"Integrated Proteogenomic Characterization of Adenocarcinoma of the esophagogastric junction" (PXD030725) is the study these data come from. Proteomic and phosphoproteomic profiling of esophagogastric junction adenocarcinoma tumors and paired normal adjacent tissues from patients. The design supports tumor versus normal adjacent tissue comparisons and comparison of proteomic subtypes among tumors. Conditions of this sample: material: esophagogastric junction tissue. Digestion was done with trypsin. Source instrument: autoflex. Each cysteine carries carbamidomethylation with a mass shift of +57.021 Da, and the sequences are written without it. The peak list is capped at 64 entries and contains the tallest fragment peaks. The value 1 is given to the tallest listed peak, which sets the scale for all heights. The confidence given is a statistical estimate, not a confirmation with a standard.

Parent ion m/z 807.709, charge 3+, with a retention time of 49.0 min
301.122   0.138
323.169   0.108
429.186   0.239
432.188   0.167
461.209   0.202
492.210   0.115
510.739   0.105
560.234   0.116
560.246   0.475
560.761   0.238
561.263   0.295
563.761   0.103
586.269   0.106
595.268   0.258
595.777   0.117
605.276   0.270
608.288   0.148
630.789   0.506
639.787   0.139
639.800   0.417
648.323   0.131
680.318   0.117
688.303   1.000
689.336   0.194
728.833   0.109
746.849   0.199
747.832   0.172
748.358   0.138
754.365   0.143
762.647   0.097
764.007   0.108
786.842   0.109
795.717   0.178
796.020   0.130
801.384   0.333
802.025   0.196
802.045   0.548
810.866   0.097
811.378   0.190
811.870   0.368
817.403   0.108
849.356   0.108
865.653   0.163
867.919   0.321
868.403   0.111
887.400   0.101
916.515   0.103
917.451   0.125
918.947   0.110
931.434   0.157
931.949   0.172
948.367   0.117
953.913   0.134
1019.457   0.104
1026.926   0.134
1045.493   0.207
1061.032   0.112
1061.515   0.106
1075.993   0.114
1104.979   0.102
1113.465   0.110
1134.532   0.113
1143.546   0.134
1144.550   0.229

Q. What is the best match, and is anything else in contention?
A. YHQPGHEAVTSAVDQLQQEFH, almost certain

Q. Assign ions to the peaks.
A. 432.188 = y3; 560.246 = y4; 688.303 = y5; 801.384 = y6; 1143.546 = y9; 429.186 = b3; 849.356 = b7; 1019.457 = b9; 560.761 = b10 2+; 639.800 = b12 2+; 689.336 = b13 2+; 746.849 = b14 2+; 810.866 = b15 2+; 931.434 = b17 2+; 563.761 = y9-NH3 2+; 595.268 = b11-H2O 2+; 630.789 = b12-H2O 2+; 680.318 = b13-H2O 2+; 802.045 = parent-NH3 3+; 561.263 = b10 2+ 13C

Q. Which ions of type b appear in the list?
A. b3, b7, b9, b10, b12, b13, b14, b15 and b17.